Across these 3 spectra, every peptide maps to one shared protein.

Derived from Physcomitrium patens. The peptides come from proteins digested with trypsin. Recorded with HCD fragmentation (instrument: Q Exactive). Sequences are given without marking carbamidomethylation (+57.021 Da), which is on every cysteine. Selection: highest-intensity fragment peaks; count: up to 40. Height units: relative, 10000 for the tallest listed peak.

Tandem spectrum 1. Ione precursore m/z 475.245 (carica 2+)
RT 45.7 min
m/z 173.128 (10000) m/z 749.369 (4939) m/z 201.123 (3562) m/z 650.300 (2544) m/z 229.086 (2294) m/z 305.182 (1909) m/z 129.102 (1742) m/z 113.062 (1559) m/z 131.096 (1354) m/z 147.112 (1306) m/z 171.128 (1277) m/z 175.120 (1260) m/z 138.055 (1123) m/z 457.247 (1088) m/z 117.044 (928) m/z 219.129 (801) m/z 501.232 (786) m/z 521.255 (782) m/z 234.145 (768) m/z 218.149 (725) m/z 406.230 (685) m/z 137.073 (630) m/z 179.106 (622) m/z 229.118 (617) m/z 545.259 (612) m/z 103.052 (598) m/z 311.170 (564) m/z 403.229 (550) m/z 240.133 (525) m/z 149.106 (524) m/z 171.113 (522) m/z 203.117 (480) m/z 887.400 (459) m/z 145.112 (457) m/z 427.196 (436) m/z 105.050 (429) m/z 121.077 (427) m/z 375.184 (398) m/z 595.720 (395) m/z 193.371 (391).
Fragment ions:
| m/z | ion |
|---|---|
| 147.11 | y1+ +K |
| 234.15 | y2+ +S |
| 305.18 | y3+ +A |
| 406.23 | y4+ +T |
| 521.26 | y5+ +D |
| 650.30 | y6+ +E |
| 749.37 | y7+ +V |
| 375.18 | y7++ |
| 201.12 | b2+ +SL |
| 129.10 | y1-H2O+ |
| 173.13 | a2+ |
| 229.12 | int(VE) |
Peptide: SLVEDTASK [99%]

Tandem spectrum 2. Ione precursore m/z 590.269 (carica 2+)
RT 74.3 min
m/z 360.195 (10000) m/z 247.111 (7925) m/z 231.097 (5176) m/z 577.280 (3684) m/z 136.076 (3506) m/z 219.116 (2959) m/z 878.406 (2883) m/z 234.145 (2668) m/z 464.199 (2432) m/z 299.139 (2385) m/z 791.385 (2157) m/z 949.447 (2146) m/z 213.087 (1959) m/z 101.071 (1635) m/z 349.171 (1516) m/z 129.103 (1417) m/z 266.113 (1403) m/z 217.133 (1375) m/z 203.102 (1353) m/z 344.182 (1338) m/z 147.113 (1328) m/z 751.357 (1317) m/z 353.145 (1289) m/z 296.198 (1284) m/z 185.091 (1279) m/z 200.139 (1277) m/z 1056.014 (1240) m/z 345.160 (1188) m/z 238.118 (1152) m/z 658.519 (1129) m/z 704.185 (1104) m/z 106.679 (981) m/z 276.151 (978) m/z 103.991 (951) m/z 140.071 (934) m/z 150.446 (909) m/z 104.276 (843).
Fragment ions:
| m/z | ion |
|---|---|
| 147.11 | y1+ +K |
| 234.15 | y2+ +S |
| 349.17 | y3+ +D |
| 464.20 | y4+ +D |
| 577.28 | y5+ +L |
| 791.39 | y7+ +DV |
| 878.41 | y8+ +S |
| 949.45 | y9+ +A |
| 231.10 | b2+ +ET |
| 129.10 | y1-H2O+ |
| 213.09 | b2-H2O+ |
| 203.10 | a2+ |
Peptide: ETASDVLDDSK [90%]

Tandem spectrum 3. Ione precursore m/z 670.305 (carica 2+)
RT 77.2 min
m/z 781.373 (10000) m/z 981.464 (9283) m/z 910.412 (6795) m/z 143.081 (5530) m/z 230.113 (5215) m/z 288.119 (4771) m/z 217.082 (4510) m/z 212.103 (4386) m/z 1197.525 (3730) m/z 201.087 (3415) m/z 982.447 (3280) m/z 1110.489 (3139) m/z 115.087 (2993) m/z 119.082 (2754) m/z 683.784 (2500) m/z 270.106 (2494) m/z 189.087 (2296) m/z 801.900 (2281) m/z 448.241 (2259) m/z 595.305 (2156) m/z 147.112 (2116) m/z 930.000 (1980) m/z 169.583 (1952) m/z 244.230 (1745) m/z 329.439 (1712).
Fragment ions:
| m/z | ion |
|---|---|
| 147.11 | y1+ +K |
| 448.24 | y4+ +DSV |
| 595.31 | y5+ +F |
| 781.37 | y7+ +GE |
| 910.41 | y8+ +E |
| 981.46 | y9+ +A |
| 1110.49 | y10+ +E |
| 1197.53 | y11+ +S |
| 143.08 | b2+ +AA |
| 230.11 | b3+ +S |
| 212.10 | b3-H2O+ |
| 115.09 | a2+ |
| 189.09 | int(SE-CO) |
| 201.09 | int(EA) |
| 217.08 | int(SE) |
| 270.11 | int(ASE-H2O) |
| 288.12 | int(ASE) |
Peptide: AASEAEGEFDSVK [99%]

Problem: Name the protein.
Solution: Uncharacterized protein (LOC112274091, A0A2K1ISI1).

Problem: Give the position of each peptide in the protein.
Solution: AASEAEGEFDSVK (94-106), ETASDVLDDSK (118-128), SLVEDTASK (145-153).

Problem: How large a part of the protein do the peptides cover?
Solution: The coverage comes to 33 of 346 residues, or 10%.